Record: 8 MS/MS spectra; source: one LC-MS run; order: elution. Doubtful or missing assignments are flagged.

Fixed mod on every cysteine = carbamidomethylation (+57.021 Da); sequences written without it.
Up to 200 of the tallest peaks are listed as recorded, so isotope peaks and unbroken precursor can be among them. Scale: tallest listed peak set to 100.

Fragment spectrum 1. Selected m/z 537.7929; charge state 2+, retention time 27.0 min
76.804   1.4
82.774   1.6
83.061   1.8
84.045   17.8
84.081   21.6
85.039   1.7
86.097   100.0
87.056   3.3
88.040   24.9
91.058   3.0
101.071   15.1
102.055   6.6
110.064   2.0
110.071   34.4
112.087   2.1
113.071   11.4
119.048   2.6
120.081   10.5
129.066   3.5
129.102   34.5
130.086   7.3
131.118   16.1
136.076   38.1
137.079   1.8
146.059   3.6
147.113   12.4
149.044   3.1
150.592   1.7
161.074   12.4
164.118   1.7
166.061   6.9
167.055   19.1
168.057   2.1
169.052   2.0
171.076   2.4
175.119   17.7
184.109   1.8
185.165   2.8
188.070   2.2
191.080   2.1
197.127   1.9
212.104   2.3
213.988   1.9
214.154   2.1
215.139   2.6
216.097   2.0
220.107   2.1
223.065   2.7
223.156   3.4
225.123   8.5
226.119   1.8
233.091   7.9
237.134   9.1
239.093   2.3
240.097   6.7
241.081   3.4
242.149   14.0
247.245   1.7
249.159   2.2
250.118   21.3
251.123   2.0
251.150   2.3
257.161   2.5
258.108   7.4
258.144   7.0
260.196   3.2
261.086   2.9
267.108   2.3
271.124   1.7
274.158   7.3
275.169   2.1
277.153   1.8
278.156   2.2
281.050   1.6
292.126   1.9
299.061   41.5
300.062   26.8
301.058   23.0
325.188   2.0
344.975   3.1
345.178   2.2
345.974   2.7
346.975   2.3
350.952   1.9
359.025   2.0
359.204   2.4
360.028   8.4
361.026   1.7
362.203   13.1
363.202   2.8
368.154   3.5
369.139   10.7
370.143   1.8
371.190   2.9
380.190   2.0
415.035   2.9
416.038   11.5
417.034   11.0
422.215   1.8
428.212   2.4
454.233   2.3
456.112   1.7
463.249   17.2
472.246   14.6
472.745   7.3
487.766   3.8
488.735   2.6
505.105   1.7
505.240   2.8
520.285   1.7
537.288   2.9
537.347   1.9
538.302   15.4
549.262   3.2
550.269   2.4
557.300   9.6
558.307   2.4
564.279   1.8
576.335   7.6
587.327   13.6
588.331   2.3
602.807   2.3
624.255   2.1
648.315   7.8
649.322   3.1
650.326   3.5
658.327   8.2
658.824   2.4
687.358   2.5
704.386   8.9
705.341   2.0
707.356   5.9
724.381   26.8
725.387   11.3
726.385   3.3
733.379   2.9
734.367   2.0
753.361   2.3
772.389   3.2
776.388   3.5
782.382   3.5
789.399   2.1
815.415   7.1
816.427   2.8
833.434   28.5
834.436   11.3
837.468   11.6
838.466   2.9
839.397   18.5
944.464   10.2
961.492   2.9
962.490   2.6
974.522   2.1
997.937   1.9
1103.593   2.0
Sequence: IQEQLTSQK (almost certain)
Modified residues: none | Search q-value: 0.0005 | From protein: RRBP1 (MEDL_53555, A0A8S3U668) | Location: 655-663 | Precursor neutral mass: 1073.571 Da
Identified fragments: 84.045 immonium E-H2O, 84.081 immonium K-NH3, 86.097 immonium L/I, 101.071 immonium Q, 102.055 immonium E, 129.102 y1-H2O, 130.086 y1-NH3, 147.113 y1, 214.154 a2, 225.123 b2-NH3, 242.149 b2, 257.161 y2-H2O, 258.144 y2-NH3, 275.169 y2, 345.178 y3-NH3, 362.203 y3, 371.190 b3, 463.249 y4, 472.246 y8-H2O 2+, 472.745 y8-H2O 2+ 13C, 576.335 y5, 687.358 y6-NH3, 704.386 y6, 815.415 y7-H2O, 833.434 y7, 834.436 y7 13C, 944.464 y8-NH3, 961.492 y8, 962.490 y8 13C

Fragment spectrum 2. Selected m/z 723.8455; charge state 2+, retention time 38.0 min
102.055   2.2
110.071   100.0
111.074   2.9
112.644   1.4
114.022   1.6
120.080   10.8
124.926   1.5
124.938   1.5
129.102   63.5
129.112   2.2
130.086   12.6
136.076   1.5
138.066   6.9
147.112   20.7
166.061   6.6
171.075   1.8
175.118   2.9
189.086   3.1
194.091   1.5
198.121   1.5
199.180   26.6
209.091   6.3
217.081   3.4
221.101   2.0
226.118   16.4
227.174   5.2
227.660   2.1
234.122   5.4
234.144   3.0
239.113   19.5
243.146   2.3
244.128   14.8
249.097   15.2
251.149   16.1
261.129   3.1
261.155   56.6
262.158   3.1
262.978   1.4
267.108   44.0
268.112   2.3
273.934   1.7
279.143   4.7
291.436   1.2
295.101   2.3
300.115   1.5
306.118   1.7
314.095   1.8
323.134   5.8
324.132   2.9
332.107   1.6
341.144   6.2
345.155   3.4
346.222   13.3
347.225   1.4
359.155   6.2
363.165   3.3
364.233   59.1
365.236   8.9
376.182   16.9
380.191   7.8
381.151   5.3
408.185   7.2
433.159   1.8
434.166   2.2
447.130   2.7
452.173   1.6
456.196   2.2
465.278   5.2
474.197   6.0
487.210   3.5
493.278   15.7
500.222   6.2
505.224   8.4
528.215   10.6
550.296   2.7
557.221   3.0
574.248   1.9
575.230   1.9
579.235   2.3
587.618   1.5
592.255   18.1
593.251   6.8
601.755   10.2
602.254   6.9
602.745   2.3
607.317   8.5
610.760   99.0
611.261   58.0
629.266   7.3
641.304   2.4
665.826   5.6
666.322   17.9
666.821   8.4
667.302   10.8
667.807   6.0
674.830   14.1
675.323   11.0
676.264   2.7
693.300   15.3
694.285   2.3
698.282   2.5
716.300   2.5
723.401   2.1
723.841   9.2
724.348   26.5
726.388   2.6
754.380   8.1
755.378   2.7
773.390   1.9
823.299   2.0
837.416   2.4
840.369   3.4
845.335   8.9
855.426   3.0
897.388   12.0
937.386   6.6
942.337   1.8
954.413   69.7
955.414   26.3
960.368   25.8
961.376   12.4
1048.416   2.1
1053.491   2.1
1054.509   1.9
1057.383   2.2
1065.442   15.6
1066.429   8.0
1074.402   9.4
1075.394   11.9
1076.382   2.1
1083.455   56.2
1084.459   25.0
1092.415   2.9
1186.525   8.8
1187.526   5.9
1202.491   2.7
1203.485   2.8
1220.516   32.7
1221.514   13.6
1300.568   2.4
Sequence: IIHEGGFTSEDNK (almost certain)
Modified residues: none | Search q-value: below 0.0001 | From protein: GNAO (MEDL_18185, A0A8S3RAD4) | Location: 55-67 | Precursor neutral mass: 1445.676 Da
Identified fragments: 102.055 immonium E, 110.071 immonium H, 111.074 immonium H 13C, 120.080 immonium F, 129.102 y1-H2O, 130.086 y1-NH3, 147.112 y1, 171.075 internal-TS-H2O, 189.086 internal-TS, 199.180 a2, 217.081 internal-SE, 227.174 b2, 239.113 internal-HE-CO, 243.146 y2-H2O, 244.128 y2-NH3, 249.097 internal-HE-H2O, 251.149 internal-IH, 261.155 y2, 262.158 y2 13C, 267.108 internal-HE, 268.112 internal-HE 13C, 306.118 internal-HEG-H2O, 314.095 internal-SED-H2O, 324.132 internal-HEG, 332.107 internal-SED, 346.222 b3-H2O, 347.225 b3-H2O 13C, 359.155 y3-NH3, 363.165 internal-GGFT, 364.233 b3, 365.236 b3 13C, 376.182 y3, 380.191 internal-IHE, 381.151 internal-HEGG, 465.278 a4, 487.210 y4-H2O, 493.278 b4, 505.224 y4, 550.296 b5, 574.248 y5-H2O, 575.230 y5-NH3, 592.255 y5, 601.755 y11-H2O 2+, 602.254 y11-H2O 2+ 13C, 607.317 b6, 610.760 y11 2+, 611.261 y11 2+ 13C, 667.302 y12 2+, 667.807 y12 2+ 13C, 693.300 y6, 723.841 prec 2+, 726.388 a7, 754.380 b7, 755.378 b7 13C, 837.416 b8-H2O, 840.369 y7, 855.426 b8, 897.388 y8, 937.386 y9-NH3, 954.413 y9, 955.414 y9 13C, 1053.491 b10-H2O, 1065.442 y10-H2O, 1066.429 y10-NH3, 1083.455 y10, 1084.459 y10 13C, 1186.525 b11, 1187.526 b11 13C, 1202.491 y11-H2O, 1203.485 y11-NH3, 1220.516 y11, 1221.514 y11 13C, 1300.568 b12

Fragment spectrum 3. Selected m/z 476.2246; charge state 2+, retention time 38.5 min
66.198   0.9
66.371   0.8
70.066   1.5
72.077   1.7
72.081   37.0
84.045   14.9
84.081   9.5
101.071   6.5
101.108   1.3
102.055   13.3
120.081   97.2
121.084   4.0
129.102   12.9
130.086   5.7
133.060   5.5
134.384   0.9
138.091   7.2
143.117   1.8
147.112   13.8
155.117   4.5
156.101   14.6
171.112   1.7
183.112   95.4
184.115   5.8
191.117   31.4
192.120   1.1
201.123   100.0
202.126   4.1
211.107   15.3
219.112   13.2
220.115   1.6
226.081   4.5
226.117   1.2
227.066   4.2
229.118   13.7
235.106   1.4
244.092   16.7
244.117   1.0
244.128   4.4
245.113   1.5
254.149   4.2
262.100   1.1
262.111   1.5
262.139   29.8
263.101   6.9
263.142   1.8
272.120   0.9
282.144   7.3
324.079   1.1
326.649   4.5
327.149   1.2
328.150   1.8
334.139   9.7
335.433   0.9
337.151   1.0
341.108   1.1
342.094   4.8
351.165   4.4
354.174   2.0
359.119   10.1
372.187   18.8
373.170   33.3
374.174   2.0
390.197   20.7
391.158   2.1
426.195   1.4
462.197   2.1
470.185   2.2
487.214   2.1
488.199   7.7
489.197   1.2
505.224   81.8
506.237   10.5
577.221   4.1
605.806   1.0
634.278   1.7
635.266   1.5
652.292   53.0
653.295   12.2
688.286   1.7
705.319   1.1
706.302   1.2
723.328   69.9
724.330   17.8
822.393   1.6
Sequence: EVAFDQDK (almost certain)
Modified residues: none | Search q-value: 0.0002 | From protein: Protein disulfide-isomerase (MEDL_49254, A0A8S3TYR7) | Location: 375-382 | Precursor neutral mass: 950.435 Da
Identified fragments: 72.081 immonium V, 84.045 immonium E-H2O, 84.081 immonium K-NH3, 101.071 immonium Q, 101.108 immonium K, 102.055 a1, 120.081 immonium F, 121.084 immonium F 13C, 129.102 y1-H2O, 130.086 y1-NH3, 143.117 internal-VA-CO, 147.112 y1, 171.112 internal-VA, 191.117 internal-AF-CO, 192.120 internal-AF-CO 13C, 201.123 a2, 202.126 a2 13C, 211.107 b2-H2O, 219.112 internal-AF, 220.115 internal-AF 13C, 229.118 b2, 235.106 internal-FD-CO, 244.092 internal-DQ, 244.128 y2-H2O, 245.113 y2-NH3, 262.139 y2, 263.101 internal-FD, 263.142 y2 13C, 282.144 b3-H2O, 326.649 y5 2+, 327.149 y5 2+ 13C, 334.139 internal-AFD, 359.119 internal-DQD, 372.187 y3-H2O, 373.170 y3-NH3, 374.174 y3-NH3 13C, 390.197 y3, 391.158 internal-FDQ, 462.197 internal-AFDQ, 487.214 y4-H2O, 488.199 y4-NH3, 505.224 y4, 634.278 y5-H2O, 635.266 y5-NH3, 652.292 y5, 653.295 y5 13C, 705.319 y6-H2O, 706.302 y6-NH3, 723.328 y6, 724.330 y6 13C, 822.393 y7

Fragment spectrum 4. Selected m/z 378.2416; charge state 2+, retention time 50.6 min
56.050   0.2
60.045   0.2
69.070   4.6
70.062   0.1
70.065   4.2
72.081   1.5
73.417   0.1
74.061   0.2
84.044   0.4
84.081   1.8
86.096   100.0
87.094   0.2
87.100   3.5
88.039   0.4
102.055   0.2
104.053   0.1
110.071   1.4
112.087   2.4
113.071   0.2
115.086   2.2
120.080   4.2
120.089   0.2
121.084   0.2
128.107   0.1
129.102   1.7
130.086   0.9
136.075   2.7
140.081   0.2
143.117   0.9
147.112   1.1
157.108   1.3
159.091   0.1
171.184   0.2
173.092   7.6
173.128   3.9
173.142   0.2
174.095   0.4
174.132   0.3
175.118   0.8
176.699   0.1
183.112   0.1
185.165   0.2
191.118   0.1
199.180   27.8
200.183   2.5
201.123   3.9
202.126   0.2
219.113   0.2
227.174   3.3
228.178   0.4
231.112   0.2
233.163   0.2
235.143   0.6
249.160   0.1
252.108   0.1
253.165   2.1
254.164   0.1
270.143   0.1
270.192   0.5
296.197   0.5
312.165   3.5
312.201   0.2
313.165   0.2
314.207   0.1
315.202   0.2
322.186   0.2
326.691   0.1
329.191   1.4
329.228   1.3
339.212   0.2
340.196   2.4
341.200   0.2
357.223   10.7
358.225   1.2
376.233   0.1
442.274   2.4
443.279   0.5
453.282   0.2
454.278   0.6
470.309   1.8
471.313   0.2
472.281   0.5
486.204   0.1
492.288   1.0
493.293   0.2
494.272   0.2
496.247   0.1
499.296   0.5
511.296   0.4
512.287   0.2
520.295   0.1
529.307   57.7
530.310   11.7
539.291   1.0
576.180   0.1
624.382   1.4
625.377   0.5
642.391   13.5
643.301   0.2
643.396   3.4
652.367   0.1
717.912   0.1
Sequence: IISPIGR (about even) or ILSPGIR (about even)
Precursor neutral mass: 754.469 Da
Identified fragments (first sequence): 60.045 immonium S, 70.065 immonium P, 86.096 immonium L/I, 87.100 immonium L/I 13C, 112.087 immonium R-NH3, 157.108 y1-H2O, 173.128 internal-IS-CO, 174.132 internal-IS-CO 13C, 175.118 y1, 183.112 internal-IS-H2O, 199.180 a2, 200.183 a2 13C, 201.123 internal-IS, 202.126 internal-IS 13C, 227.174 b2, 228.178 b2 13C, 296.197 b3-H2O, 314.207 b3, 442.274 y4, 443.279 y4 13C, 511.296 y5-H2O, 512.287 y5-NH3, 529.307 y5, 530.310 y5 13C, 624.382 y6-H2O, 625.377 y6-NH3, 642.391 y6, 643.396 y6 13C

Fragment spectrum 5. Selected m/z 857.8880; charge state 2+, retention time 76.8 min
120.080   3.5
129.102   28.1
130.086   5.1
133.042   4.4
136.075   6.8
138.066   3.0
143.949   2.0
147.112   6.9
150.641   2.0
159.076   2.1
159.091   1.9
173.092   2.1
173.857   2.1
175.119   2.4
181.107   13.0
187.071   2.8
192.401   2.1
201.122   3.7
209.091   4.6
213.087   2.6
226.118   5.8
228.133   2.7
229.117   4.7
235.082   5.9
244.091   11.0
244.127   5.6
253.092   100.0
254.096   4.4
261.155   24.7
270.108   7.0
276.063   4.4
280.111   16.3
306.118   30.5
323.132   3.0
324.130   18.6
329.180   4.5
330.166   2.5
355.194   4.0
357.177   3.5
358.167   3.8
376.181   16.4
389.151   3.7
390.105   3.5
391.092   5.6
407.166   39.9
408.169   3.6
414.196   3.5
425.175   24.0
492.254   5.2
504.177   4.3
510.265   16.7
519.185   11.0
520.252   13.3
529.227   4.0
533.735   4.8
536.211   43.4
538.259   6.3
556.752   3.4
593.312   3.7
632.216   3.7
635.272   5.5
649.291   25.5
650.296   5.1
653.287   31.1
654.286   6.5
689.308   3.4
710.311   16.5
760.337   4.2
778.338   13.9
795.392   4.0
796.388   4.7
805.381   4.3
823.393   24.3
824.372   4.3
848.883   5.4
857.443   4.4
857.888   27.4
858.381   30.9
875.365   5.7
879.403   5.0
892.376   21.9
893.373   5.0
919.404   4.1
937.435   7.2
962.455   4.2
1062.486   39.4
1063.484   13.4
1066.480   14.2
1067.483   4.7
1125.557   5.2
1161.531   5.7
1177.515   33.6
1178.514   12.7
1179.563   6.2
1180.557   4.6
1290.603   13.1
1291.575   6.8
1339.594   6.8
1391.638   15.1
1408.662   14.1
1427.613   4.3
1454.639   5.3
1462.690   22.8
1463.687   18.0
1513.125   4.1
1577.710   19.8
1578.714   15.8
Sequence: HDATIDGLNELCDNK (almost certain)
Modified residues: only the fixed ones | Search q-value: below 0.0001 | Precursor neutral mass: 1713.761 Da
Identified fragments: 129.102 y1-H2O, 130.086 y1-NH3, 133.042 immonium C(cam), 147.112 y1, 159.076 internal-DA-CO, 173.092 internal-AT, 187.071 internal-DA, 201.122 internal-ID-CO, 228.133 internal-LN, 229.117 internal-ID, 235.082 b2-H2O, 244.091 internal-NE, 244.127 y2-NH3, 253.092 b2, 254.096 b2 13C, 261.155 y2, 276.063 internal-CD, 306.118 b3-H2O, 324.130 b3, 330.166 internal-TID, 357.177 internal-LNE, 358.167 y3-H2O, 376.181 y3, 389.151 internal-LCD, 390.105 internal-CDN, 407.166 b4-H2O, 408.169 b4-H2O 13C, 414.196 internal-GLNE, 425.175 b4, 510.265 a5, 519.185 y4-NH3, 520.252 b5-H2O, 536.211 y4, 538.259 b5, 635.272 b6-H2O, 649.291 y5, 650.296 y5 13C, 653.287 b6, 654.286 b6 13C, 710.311 b7, 778.338 y6, 805.381 b8-H2O, 823.393 b8, 848.883 prec-H2O 2+, 857.888 prec 2+, 892.376 y7, 893.373 y7 13C, 937.435 b9, 1062.486 y9, 1063.484 y9 13C, 1066.480 b10, 1067.483 b10 13C, 1177.515 y10, 1178.514 y10 13C, 1179.563 b11, 1180.557 b11 13C, 1290.603 y11, 1339.594 b12, 1391.638 y12, 1462.690 y13, 1463.687 y13 13C, 1577.710 y14, 1578.714 y14 13C

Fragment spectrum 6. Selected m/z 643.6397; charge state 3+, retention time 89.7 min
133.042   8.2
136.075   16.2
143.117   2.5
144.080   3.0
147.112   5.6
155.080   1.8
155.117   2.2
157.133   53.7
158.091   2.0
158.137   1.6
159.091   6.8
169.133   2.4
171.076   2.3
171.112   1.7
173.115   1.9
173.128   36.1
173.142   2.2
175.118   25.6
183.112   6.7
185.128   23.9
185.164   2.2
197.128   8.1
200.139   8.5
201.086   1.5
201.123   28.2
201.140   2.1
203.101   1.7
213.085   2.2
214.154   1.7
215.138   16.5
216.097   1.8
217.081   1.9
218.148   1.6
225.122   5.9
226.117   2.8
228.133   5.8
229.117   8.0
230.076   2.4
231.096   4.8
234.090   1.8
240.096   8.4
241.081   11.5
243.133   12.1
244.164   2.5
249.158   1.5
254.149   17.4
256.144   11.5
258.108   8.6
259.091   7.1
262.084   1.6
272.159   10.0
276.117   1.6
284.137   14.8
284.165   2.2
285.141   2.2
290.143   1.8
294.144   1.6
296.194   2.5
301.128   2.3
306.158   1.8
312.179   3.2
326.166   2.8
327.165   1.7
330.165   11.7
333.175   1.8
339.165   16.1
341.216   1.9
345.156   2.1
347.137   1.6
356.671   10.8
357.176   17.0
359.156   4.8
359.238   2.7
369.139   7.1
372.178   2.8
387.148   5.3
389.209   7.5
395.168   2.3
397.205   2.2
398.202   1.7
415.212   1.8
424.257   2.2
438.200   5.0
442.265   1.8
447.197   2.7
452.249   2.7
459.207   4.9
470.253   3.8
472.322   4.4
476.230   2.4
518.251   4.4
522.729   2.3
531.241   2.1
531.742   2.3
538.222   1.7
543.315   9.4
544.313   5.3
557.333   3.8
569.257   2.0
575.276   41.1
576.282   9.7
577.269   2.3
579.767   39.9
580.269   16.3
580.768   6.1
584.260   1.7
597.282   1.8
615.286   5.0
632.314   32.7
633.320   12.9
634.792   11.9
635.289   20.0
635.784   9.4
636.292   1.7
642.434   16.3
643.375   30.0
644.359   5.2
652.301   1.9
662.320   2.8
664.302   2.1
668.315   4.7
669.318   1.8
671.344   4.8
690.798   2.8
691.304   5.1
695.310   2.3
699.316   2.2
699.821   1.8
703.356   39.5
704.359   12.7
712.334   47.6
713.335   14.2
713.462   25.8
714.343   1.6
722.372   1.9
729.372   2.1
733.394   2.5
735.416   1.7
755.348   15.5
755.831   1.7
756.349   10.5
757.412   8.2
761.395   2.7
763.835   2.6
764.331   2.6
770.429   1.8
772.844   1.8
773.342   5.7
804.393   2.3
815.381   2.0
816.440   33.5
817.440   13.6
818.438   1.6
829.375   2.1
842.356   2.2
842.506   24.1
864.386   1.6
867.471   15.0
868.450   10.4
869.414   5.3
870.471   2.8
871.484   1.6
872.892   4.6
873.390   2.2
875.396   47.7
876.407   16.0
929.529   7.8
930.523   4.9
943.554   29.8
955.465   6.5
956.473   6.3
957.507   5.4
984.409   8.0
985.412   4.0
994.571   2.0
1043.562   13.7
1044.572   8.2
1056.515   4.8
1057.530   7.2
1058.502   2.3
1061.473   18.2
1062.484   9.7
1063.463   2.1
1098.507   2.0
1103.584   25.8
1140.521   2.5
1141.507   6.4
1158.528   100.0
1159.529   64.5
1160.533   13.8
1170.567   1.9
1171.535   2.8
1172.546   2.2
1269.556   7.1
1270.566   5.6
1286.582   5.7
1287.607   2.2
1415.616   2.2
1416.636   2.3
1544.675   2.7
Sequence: ALSLEEQPWYHGEVDR (almost certain)
Modified residues: none | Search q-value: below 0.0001 | From protein: SH2 domain-containing protein (MEDL_4658, A0A8S3PZY1) | Location: 192-207 | Precursor neutral mass: 1927.897 Da
Identified fragments: 136.075 immonium Y, 157.133 a2, 158.091 y1-NH3, 158.137 a2 13C, 159.091 immonium W, 173.128 internal-LS-CO, 175.118 y1, 183.112 internal-LS-H2O, 185.128 b2, 201.123 internal-LS, 215.138 internal-LE-CO, 225.122 internal-LE-H2O, 226.117 internal-QP, 229.117 internal-EV, 231.096 internal-EE-CO, 240.096 internal-EQ-H2O, 241.081 internal-EE-H2O, 243.133 internal-LE, 244.164 a3, 254.149 b3-H2O, 256.144 internal-PW-CO, 258.108 internal-EQ, 259.091 internal-EE, 272.159 b3, 284.137 internal-PW, 285.141 internal-PW 13C, 290.143 y2, 301.128 internal-YH, 330.165 internal-SLE, 356.671 y6 2+, 369.139 internal-EEQ-H2O, 387.148 internal-EEQ, 389.209 y3, 438.200 y7 2+, 447.197 internal-PWY, 459.207 internal-SLEE, 518.251 y4, 522.729 y8-NH3 2+, 531.241 y8 2+, 531.742 y8 2+ 13C, 575.276 y5, 576.282 y5 13C, 579.767 y9 2+, 580.269 y9 2+ 13C, 580.768 y9 2+ 13C2, 584.260 internal-PWYH, 634.792 y10-H2O 2+, 635.289 y10-NH3 2+, 635.784 y10-NH3 2+ 13C, 636.292 y10-NH3 2+ 13C2, 695.310 y6-NH3, 699.316 y11-H2O 2+, 699.821 y11-H2O 2+ 13C, 712.334 y6, 713.335 y6 13C, 714.343 y6 13C2, 763.835 y12-H2O 2+, 764.331 y12-H2O 2+ 13C, 772.844 y12 2+, 829.375 y13 2+, 864.386 y14-NH3 2+, 872.892 y14 2+, 873.390 y14 2+ 13C, 875.396 y7, 876.407 y7 13C, 1061.473 y8, 1062.484 y8 13C, 1140.521 y9-H2O, 1141.507 y9-NH3, 1158.528 y9, 1159.529 y9 13C, 1160.533 y9 13C2, 1269.556 y10-NH3, 1270.566 y10-NH3 13C, 1286.582 y10, 1415.616 y11, 1544.675 y12

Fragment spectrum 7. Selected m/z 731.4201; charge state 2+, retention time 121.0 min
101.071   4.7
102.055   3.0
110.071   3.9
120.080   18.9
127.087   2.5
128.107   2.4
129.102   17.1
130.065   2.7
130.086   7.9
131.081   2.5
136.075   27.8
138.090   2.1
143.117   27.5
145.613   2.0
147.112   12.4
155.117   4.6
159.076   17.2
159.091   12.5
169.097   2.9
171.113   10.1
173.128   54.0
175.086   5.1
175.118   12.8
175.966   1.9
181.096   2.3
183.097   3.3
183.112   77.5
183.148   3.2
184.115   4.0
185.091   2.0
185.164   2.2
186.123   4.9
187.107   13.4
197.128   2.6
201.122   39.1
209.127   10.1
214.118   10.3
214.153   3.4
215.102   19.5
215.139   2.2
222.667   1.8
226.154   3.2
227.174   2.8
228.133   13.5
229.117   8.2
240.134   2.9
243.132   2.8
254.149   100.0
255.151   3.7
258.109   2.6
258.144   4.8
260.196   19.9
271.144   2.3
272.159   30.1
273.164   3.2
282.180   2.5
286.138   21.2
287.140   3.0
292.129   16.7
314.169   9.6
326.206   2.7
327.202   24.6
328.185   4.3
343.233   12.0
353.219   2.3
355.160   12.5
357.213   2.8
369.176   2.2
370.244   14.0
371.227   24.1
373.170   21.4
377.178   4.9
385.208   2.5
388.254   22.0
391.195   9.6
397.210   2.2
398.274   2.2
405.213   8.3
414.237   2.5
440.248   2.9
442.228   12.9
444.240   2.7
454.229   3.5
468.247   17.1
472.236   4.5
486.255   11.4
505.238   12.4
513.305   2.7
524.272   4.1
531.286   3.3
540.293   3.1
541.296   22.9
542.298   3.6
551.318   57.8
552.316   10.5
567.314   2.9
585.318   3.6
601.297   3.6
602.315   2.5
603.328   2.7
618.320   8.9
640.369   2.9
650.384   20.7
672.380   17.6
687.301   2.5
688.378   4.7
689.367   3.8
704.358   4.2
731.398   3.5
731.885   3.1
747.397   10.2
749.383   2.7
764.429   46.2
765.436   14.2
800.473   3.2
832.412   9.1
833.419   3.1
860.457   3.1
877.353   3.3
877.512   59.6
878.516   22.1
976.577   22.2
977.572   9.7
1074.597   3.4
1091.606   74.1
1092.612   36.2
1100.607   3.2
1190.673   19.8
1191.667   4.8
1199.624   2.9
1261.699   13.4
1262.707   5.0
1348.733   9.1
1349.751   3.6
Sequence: LSAVDVLNVYQIK (almost certain)
Modified residues: none | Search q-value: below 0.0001 | Precursor neutral mass: 1460.826 Da
Identified fragments: 101.071 immonium Q, 129.102 y1-H2O, 130.086 y1-NH3, 131.081 internal-SA-CO, 136.075 immonium Y, 143.117 internal-AV-CO, 147.112 y1, 159.076 internal-SA, 171.113 internal-AV, 173.128 a2, 183.112 b2-H2O, 184.115 b2-H2O 13C, 186.123 internal-NV-CO, 187.107 internal-VD-CO, 201.122 b2, 214.118 internal-NV, 215.102 internal-VD, 228.133 internal-LN, 240.134 internal-SAV-H2O, 254.149 b3-H2O, 255.151 b3-H2O 13C, 258.144 internal-SAV, 260.196 y2, 272.159 b3, 273.164 b3 13C, 286.138 internal-AVD, 287.140 internal-AVD 13C, 292.129 internal-YQ, 314.169 internal-VDV, 327.202 internal-VLN, 328.185 internal-DVL, 343.233 a4, 353.219 b4-H2O, 370.244 y3-H2O, 371.227 b4, 373.170 internal-SAVD, 377.178 internal-NVY, 385.208 internal-AVDV, 388.254 y3, 391.195 internal-VYQ, 405.213 internal-YQI, 442.228 internal-DVLN, 468.247 b5-H2O, 486.255 b5, 505.238 internal-NVYQ, 551.318 y4, 552.316 y4 13C, 567.314 b6-H2O, 585.318 b6, 650.384 y5, 747.397 y6-NH3, 764.429 y6, 765.436 y6 13C, 877.512 y7, 878.516 y7 13C, 976.577 y8, 977.572 y8 13C, 1091.606 y9, 1092.612 y9 13C, 1190.673 y10, 1191.667 y10 13C, 1261.699 y11, 1262.707 y11 13C, 1348.733 y12

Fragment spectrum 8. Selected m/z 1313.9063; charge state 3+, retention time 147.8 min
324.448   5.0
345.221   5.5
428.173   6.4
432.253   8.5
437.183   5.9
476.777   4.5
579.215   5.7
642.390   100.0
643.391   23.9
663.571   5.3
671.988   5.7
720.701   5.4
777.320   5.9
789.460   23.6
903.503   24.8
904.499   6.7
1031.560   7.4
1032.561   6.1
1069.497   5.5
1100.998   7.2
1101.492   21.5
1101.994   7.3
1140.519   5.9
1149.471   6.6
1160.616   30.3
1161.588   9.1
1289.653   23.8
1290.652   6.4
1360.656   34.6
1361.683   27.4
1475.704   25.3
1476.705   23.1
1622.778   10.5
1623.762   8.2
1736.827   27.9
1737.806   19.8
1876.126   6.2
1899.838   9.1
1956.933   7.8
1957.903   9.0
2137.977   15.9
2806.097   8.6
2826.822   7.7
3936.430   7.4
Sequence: VLGFCDYFM(+15.99)PSDQYPM(+15.99)GYNFDAEEQNFPLSGLR (highly likely)
Modified residues: oxidation on M9 and oxidation on M16 | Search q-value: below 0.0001 | Precursor neutral mass: 3938.697 Da
Identified fragments: 345.221 y3, 432.253 y4, 642.390 y6, 643.391 y6 13C, 789.460 y7, 903.503 y8, 904.499 y8 13C, 1031.560 y9, 1032.561 y9 13C, 1100.998 y19 2+, 1149.471 b9, 1160.616 y10, 1289.653 y11, 1290.652 y11 13C, 1475.704 y13, 1476.705 y13 13C, 1622.778 y14, 1736.827 y15, 1956.933 y17

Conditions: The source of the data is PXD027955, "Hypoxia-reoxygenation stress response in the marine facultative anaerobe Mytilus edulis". Organism: Mytilus edulis. Conditions of this sample: material: digestive gland mitochondria; extract: phosphoprotein enrichment; treatment: hypoxia-reoxygenation (10 min anoxia, 15 min reoxygenation). Protein digestion was performed with trypsin. Acquisition was done on Q Exactive.